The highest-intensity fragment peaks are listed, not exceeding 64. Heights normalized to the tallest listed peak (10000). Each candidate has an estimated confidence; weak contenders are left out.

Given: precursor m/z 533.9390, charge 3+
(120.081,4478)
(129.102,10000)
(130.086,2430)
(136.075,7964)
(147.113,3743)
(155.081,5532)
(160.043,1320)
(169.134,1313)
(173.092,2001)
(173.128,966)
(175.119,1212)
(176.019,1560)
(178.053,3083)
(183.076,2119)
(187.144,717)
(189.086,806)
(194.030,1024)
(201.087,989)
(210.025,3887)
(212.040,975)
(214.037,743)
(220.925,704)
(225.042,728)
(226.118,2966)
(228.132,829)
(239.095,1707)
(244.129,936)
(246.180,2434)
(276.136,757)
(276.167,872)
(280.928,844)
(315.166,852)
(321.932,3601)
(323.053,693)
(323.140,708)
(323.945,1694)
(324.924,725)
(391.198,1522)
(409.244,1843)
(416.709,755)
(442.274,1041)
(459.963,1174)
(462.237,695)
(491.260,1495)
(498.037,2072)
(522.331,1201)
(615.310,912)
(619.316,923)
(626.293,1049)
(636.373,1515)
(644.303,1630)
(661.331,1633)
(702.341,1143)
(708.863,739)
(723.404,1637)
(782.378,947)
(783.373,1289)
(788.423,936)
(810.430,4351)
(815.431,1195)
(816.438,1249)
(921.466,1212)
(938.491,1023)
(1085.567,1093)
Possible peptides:
- EAADKFQSSNLYVK: 99%
Elemental formula: C71H110N18O24 | Precursor error: +0.7 ppm | Share of listed intensity explained: 50% | Bond coverage: 10 of 13 | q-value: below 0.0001 | Observed mass: 1598.795 Da | Order not fixed by the main ion series: E1-A2, A3-K5
Labelled peaks: {"y(1)": 147.113, "y(2)": 246.180, "y(3)": 409.244, "y(4)": 522.331, "y(5)": 636.373, "y(6)": 723.404, "y(7)": 810.430, "y(8)": 938.491, "y(9)": 1085.567, "b(2)": 201.087, "y(1)-H2O": 129.102, "y(1)-NH3": 130.086, "y(8)-NH3": 921.466, "b(2)-H2O": 183.076, "b(6)-H2O": 644.303, "a(2)": 173.092, "a(3)": 244.129, "ADK internal": 315.166, "DKF internal": 391.198, "ADKF internal": 462.237, "KFQS internal": 491.260, "immonium F": 120.081, "immonium Y": 136.075}

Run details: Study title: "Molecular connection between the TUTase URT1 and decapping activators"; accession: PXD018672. Sample origin: Arabidopsis thaliana. Proteins were subjected to digestion with trypsin.